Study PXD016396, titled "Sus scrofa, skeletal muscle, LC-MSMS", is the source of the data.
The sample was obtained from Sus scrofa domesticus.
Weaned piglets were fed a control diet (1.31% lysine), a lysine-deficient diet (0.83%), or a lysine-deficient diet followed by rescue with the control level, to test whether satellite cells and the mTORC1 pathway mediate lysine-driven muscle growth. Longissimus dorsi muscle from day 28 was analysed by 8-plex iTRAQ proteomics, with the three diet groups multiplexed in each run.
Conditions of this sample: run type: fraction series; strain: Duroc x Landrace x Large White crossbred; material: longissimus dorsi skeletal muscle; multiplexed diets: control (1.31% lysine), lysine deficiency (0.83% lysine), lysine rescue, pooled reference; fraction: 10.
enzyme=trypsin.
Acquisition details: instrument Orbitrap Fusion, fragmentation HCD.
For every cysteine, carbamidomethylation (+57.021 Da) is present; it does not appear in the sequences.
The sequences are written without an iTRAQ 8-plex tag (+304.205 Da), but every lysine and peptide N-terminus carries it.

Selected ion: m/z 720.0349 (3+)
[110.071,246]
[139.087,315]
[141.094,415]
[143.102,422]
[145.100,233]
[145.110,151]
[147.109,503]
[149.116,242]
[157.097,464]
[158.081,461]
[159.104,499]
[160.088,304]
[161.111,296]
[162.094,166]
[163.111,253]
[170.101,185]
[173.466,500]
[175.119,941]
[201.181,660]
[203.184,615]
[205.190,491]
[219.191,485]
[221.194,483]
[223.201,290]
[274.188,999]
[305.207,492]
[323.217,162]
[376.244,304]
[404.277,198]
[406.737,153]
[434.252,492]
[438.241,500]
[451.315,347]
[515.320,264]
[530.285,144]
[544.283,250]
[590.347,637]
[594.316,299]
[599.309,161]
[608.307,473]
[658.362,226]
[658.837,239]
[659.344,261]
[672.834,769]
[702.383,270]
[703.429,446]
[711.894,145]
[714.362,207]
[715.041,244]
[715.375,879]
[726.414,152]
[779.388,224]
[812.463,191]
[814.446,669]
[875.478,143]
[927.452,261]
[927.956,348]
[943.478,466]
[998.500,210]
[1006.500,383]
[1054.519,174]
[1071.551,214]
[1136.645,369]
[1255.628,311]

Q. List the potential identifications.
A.
  ARPNCPSQEVGGPTEVR	99%

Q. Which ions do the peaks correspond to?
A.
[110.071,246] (?)
[139.087,315] (?)
[141.094,415] (?)
[143.102,422] (?)
[145.100,233] (?)
[145.110,151] (?)
[147.109,503] (?)
[149.116,242] (?)
[157.097,464] (?)
[158.081,461] (?)
[159.104,499] (?)
[160.088,304] (?)
[161.111,296] (?)
[162.094,166] (?)
[163.111,253] (?)
[170.101,185] (?)
[173.466,500] (?)
[175.119,941] (y1)
[201.181,660] (?)
[203.184,615] (?)
[205.190,491] (?)
[219.191,485] (?)
[221.194,483] (?)
[223.201,290] (?)
[274.188,999] (y2)
[305.207,492] (?)
[323.217,162] (?)
[376.244,304] (b1)
[404.277,198] (?)
[406.737,153] (?)
[434.252,492] (?)
[438.241,500] (?)
[451.315,347] (?)
[515.320,264] (b2-NH3)
[530.285,144] (?)
[544.283,250] (b7++)
[590.347,637] (?)
[594.316,299] (?)
[599.309,161] (b8-H2O++)
[608.307,473] (b8++)
[658.362,226] (y6)
[658.837,239] (?)
[659.344,261] (?)
[672.834,769] (b9++)
[702.383,270] (?)
[703.429,446] (?)
[711.894,145] (?)
[714.362,207] (p-NH3+++)
[715.041,244] (?)
[715.375,879] (y7)
[726.414,152] (b4-NH3)
[779.388,224] (b12++)
[812.463,191] (?)
[814.446,669] (y8)
[875.478,143] (?)
[927.452,261] (?)
[927.956,348] (?)
[943.478,466] (y9)
[998.500,210] (?)
[1006.500,383] (?)
[1054.519,174] (y10-NH3)
[1071.551,214] (y10)
[1136.645,369] (?)
[1255.628,311] (y12)

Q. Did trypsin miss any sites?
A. None present.

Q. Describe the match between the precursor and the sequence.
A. Calc. m/z 720.0374, error -3.5 ppm.